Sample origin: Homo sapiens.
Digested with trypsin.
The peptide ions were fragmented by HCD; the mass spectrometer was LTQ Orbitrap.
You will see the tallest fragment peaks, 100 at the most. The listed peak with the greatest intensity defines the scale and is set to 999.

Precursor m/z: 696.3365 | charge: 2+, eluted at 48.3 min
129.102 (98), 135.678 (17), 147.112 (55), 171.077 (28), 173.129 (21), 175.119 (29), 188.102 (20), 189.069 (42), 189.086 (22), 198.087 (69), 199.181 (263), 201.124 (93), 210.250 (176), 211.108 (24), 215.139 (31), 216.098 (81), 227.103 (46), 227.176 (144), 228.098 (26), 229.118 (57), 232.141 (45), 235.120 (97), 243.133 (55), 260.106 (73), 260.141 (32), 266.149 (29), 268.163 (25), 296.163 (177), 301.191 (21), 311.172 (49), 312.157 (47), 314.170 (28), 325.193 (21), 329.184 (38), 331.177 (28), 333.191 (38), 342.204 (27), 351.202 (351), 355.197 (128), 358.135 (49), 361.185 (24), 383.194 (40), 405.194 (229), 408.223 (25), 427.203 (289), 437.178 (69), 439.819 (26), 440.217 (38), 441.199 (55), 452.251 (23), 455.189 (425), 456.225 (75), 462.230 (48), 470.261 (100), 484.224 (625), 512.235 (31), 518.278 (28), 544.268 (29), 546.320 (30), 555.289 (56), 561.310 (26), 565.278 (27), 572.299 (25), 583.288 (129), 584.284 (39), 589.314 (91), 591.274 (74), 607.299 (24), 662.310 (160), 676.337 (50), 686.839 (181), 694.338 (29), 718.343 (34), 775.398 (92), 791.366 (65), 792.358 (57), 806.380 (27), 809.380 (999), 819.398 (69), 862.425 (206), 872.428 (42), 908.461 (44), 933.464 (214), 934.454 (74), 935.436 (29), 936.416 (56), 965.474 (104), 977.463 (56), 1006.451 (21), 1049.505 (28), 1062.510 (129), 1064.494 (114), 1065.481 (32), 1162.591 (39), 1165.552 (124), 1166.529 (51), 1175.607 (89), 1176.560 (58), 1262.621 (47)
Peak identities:
  260.106 int AMG
  268.163 a3+
  296.163 b3+
  355.197 int PEK
  358.135 y3+
  383.194 int GVPE
  405.194 y7++
  427.203 b4+
  437.178 y4-H2O+
  452.251 int PEKP
  455.189 y4+
  484.224 b5+
  565.278 b6-H2O+
  583.288 b6+
  584.284 y11++
  589.314 int PEKPH
  791.366 b8-H2O+
  792.358 b8-NH3+
  809.380 b8+
  908.461 y8+
  965.474 y9+
  1262.621 y12-H2O+
Peptide: (-17.03)-QLAMGVPEKPHSD (99%)
Calculated mass: 1390.6551 Da | Mass error: +2.4 ppm | Matched intensity: 43% | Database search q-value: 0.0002 | Protein match: Insulin-induced gene 1 protein (INSIG1, O15503) | Protein positions: 265-277 | Organism: Homo sapiens | Precursor neutral mass: 1390.658 Da | Order not shown by the fragments: Q1-L2, P7-E8, H11-D13